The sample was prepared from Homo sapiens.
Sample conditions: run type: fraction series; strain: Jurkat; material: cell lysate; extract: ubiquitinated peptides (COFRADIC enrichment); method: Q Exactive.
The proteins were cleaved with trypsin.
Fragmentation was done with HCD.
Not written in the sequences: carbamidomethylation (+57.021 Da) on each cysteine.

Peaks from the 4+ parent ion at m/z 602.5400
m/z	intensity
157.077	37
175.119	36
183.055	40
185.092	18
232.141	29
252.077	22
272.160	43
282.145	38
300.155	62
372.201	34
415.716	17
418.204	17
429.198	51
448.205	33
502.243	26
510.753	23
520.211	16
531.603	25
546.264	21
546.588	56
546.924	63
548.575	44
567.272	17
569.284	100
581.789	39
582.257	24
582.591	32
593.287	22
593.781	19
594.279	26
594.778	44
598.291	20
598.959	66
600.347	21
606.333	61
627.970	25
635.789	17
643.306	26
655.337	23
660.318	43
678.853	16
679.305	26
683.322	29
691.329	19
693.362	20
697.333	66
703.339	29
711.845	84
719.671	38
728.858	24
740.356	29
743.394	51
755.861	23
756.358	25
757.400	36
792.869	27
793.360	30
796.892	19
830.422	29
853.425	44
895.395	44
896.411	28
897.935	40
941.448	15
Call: (+42.01)-KEEPSPLNLSHHTPDHQGEGR
Reliability: 99%
PTMs: acetylation on the N-terminus
Calculated monoisotopic mass: 2406.1312 Da
Precursor mass error: -0.1 ppm
Explained intensity: 34%
Source protein: Ataxin-1-like (ATXN1L, P0C7T5)
Neutral mass: 2406.131 Da
Residues whose order the peaks leave open: K1-E2, P6-L7, N8-L9, H11-T13, P14-D15, G18-E19
Annotated peaks: 598.96 y16³⁺, 300.16 b2, 429.20 b3, 895.40 y8, 660.32 y18³⁺, 272.16 a2, 897.94 y16²⁺, 282.15 b2-H2O, 175.12 y1, 448.21 y8²⁺, 703.34 y19³⁺, 683.32 y6, 232.14 y2, 792.87 y14²⁺, 679.31 y12²⁺, 627.97 y17³⁺, 546.26 y5, 796.89 b14-NH3²⁺, 185.09 int PS, 418.20 y4, 635.79 y11²⁺, 941.45 y17²⁺